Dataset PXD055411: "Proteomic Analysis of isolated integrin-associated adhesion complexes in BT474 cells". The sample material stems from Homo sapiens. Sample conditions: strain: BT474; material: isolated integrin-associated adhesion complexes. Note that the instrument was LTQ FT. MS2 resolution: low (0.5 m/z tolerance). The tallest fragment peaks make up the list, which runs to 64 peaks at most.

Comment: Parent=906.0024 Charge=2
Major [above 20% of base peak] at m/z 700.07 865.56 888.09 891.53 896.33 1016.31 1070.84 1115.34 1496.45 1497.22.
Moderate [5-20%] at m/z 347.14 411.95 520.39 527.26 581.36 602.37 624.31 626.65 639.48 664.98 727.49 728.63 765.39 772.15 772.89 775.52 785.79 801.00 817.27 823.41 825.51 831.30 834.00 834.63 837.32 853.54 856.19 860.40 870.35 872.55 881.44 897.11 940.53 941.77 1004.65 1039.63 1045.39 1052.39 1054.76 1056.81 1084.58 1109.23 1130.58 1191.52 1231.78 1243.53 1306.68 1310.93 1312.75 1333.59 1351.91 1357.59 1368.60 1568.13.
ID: no reliable match